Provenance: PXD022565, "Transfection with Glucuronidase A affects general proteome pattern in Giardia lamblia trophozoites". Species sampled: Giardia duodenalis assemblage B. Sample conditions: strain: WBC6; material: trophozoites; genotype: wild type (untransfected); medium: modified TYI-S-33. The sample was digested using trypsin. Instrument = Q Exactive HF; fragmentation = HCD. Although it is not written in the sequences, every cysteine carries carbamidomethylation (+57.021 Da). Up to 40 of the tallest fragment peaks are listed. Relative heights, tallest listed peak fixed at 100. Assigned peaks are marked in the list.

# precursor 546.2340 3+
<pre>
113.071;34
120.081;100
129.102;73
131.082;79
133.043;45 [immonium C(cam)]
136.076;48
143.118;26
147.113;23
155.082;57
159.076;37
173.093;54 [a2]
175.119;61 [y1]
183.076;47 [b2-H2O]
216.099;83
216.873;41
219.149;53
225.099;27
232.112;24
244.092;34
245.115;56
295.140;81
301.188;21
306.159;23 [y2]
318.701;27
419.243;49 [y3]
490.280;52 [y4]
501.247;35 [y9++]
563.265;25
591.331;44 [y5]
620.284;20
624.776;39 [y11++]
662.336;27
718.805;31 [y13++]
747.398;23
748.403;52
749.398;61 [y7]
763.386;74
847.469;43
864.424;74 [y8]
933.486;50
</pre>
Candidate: EAGMCSHDGTTALMR (prob. 0.99)
Mods: only the fixed ones
Formula: C63H105N21O24S3
Monoisotopic mass: 1635.6803 Da
Precursor mass error: -0.1 ppm
Share of listed intensity explained: 33%
Backbone bonds with an ion: 10 of 14